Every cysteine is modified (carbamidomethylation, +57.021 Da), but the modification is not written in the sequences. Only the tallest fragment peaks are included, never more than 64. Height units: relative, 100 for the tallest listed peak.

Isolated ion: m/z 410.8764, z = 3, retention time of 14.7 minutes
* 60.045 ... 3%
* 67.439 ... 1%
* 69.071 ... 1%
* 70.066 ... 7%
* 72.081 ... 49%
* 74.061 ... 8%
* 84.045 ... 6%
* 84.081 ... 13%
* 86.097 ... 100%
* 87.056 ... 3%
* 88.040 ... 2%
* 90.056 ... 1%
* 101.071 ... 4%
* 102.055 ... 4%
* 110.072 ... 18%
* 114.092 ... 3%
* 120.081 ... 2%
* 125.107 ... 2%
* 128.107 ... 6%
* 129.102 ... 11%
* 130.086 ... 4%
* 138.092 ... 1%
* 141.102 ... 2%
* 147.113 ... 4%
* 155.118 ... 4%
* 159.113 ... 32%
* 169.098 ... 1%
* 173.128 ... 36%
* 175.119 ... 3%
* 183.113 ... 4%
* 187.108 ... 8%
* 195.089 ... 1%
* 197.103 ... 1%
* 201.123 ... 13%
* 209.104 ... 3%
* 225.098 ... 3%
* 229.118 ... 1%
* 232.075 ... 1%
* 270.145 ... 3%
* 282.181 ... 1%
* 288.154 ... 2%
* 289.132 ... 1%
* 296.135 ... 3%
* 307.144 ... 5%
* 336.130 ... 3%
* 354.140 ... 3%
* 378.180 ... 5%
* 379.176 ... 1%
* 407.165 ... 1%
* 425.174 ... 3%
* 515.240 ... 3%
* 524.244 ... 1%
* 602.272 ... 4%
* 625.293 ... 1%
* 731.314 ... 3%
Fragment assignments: 147.113 is y1; 74.061 is y1 2+; 307.144 is y2; 378.180 is y3; 515.240 is y4; 602.272 is y5; 731.314 is y6; 201.123 is b2; 129.102 is y1-H2O; 130.086 is y1-NH3; 289.132 is y2-H2O; 183.113 is b2-H2O; 282.181 is b3-H2O; 173.128 is a2; 159.113 is int(SV-CO); 169.098 is int(SV-H2O); 187.108 is int(SV); 197.103 is int(SH-CO); 209.104 is int(HA); 225.098 is int(SH); 229.118 is int(VE); 232.075 is int(AC); 270.145 is int(SVT-H2O); 288.154 is int(SVT); 296.135 is int(SHA); 336.130 is int(ESH-H2O); 354.140 is int(ESH); 60.045 is S immonium; 72.081 is V immonium; 84.045 is E-H2O immonium; 84.081 is K-NH3 immonium; 86.097 is L/I immonium; 102.055 is E immonium; 110.072 is H immonium
Plausible peptides: {"LSVTVESHACK": "99%"}
PTMs: only the fixed ones | Monoisotopic mass: 1229.6074 Da | Intensity explained: 88% | Backbone bonds with an ion: 7 of 10 | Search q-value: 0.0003 | Neutral mass: 1229.607 Da | Order not shown by the fragments: L1-S2, V3-V5

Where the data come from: The digest was prepared with trypsin. Fragmentation used: HCD.